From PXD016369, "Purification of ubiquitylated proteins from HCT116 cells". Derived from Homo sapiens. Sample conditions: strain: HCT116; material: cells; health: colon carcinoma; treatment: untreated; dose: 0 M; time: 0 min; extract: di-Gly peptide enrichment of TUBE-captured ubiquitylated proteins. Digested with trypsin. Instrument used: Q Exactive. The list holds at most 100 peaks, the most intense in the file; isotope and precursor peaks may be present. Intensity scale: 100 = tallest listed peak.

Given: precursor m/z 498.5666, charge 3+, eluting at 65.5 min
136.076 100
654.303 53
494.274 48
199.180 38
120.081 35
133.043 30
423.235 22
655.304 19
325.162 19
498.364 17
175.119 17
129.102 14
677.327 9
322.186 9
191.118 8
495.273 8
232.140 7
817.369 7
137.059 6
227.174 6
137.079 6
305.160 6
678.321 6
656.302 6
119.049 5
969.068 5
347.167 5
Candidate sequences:
  FK(gg)DTAYC(cam)ATFR (0.99)
Modifications: a diglycine remnant of ubiquitin on K2 and carbamidomethylation on C7 | Chemical formula: C66H96N18O20S | Calculated mass: 1492.6769 Da | Share of listed intensity explained: 73% | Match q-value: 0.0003 | Protein: U3 small nucleolar RNA-associated protein 15 homolog (UTP15, Q8TED0) | Taxon: Homo sapiens | Observed mass: 1492.678 Da | Order not fixed by the main ion series: F1-A5
Labelled peaks: 120.081 Imm-F, 133.043 Imm-C(cam), 136.076 Imm-Y, 137.079 Imm-Y isotope, 175.119 y1, 305.160 y2-NH3, 322.186 y2, 423.235 y3, 494.274 y4, 495.273 y4 isotope, 654.303 y5, 655.304 y5 isotope, 656.302 y5 2nd isotope, 677.327 b5, 817.369 y6